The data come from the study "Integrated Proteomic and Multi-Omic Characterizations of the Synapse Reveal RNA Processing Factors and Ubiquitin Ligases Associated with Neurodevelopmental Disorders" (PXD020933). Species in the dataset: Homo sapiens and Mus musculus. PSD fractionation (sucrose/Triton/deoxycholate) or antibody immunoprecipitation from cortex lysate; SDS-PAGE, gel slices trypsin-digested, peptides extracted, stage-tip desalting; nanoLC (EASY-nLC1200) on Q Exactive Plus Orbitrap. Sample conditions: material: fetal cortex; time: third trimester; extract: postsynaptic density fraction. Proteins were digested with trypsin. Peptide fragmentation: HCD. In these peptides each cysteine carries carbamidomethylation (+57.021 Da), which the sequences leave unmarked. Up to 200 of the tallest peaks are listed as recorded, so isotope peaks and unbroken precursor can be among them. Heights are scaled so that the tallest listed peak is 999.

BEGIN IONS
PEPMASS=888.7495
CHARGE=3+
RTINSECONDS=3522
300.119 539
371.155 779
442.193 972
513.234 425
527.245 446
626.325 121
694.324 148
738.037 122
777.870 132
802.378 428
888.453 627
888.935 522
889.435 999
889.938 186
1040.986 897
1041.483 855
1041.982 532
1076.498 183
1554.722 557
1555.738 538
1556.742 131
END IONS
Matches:
  (fo)-AAEAAAAPAESAAPAAGEEPSKEEGEPK | 40%
Assignments: 300.119 -> b(3); 371.155 -> b(4); 442.193 -> b(5); 513.234 -> b(6); 527.245 -> internal PAESAA; 777.870 -> y(15)^2+; 1040.986 -> y(21)^2+; 1041.483 -> y(21)^2+ iso1; 1041.982 -> y(21)^2+ iso2; 1076.498 -> y(22)^2+; 1554.722 -> y(15); 1555.738 -> y(15) iso1; 1556.742 -> y(15) iso2